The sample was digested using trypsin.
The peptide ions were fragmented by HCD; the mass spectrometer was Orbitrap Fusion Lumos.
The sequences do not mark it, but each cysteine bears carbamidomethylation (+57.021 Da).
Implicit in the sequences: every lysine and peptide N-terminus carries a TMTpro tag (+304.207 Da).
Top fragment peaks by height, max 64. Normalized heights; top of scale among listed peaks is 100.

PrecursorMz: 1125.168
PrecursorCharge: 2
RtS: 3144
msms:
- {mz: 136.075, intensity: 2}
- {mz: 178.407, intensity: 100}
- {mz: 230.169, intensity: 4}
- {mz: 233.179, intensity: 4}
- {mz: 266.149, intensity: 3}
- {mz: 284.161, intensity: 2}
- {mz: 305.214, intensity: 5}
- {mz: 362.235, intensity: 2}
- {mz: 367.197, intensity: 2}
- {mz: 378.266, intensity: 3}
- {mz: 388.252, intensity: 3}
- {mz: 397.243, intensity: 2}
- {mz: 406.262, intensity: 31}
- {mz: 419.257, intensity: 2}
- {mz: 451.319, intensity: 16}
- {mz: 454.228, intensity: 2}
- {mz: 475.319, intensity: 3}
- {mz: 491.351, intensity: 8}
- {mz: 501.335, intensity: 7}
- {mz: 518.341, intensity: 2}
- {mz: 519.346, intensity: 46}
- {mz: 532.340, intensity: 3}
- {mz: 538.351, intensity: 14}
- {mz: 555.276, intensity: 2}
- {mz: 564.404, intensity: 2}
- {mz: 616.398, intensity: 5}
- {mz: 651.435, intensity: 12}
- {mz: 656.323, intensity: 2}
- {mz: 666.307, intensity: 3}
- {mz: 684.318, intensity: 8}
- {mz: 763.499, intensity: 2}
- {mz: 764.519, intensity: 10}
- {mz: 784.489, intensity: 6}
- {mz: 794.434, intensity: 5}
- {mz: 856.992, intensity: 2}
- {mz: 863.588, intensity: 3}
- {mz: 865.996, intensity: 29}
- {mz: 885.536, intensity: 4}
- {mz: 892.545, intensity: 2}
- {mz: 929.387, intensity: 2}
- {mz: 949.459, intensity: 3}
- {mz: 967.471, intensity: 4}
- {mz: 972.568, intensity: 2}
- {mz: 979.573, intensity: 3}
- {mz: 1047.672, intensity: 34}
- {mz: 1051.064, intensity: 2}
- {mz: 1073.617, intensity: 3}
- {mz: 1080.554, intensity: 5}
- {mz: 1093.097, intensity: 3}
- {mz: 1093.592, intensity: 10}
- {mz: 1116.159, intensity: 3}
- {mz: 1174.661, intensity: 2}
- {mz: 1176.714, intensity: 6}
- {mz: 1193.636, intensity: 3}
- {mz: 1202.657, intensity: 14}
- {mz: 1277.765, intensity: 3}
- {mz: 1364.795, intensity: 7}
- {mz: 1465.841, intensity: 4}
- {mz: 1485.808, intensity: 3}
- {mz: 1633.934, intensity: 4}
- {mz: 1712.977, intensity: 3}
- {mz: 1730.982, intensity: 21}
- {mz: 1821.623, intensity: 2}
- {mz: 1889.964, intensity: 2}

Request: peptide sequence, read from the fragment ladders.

The precursor has m/z 1125.168 and charge 2+, which gives a neutral mass of 2248.321 Da.

Starting from water plus a proton (19.018), the y series reads from the C-terminus:
y1 451.319: +432.301 = K(+304.21)
y2 538.351: +87.032 = S
y3 651.435: +113.084 = L/I
y4 764.519: +113.084 = L/I
y5 863.588: +99.069 = V
y7 1047.672: +184.084 = possibly P + S (order not shown)
y8 1176.714: +129.042 = E
y9 1277.765: +101.051 = T
y10 1364.795: +87.030 = S
y11 1465.841: +101.046 = T
y13 1633.934: +168.093 = possibly A + P (order not shown)
y14 1730.982: +97.048 = P
Remaining mass between the last y ion and MH+: 518.35 = possibly L/I + T, after taking off the terminal +304.21 (order not shown)

Start at 1.007 (a proton) and follow the b series from the N-terminus:
b1 406.262: +405.255 = T with the terminal +304.21
b2 519.346: +113.084 = L/I
b3 616.398: +97.052 = P
b5 784.489: +168.091 = possibly A + P (order not shown)
b6 885.536: +101.047 = T
b7 972.568: +87.032 = S
b8 1073.617: +101.049 = T
b9 1202.657: +129.040 = E
b(n) 1485.808: +283.151 = possibly P + W (order not shown)

What the steps support is TLP[168.091 Da]TSTE[184.084 Da]VLLSK; they leave the rest open. L is written for L/I.

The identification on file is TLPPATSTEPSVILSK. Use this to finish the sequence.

168.091 Da is PA, whose residues add up to 168.090.
184.084 Da is PS, whose residues add up to 184.085.
Calculated mass 2248.318 Da; observed 2248.321 Da.

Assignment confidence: 99%
Interpreted peaks:
int. PPA	266.149
int. PSV	284.161
intact tag	305.214
int. PPAT	367.197
a1	378.266
int. PSVI	397.243
b1	406.262
y1	451.319
int. PPATS	454.228
a2	491.351
b2-H2O	501.335
b2	519.346
y2	538.351
int. PPATST	555.276
b3	616.398
y3	651.435
y4	764.519
b5	784.489
y14-H2O^2+	856.992
y5	863.588
y14^2+	865.996
b6	885.536
b7	972.568
y7	1047.672
b8	1073.617
precursor-H2O^2+	1116.159
a9	1174.661
y8	1176.714
b9	1202.657
y9	1277.765
y10	1364.795
y11	1465.841
b12	1485.808
y13	1633.934
y14-H2O	1712.977
y14	1730.982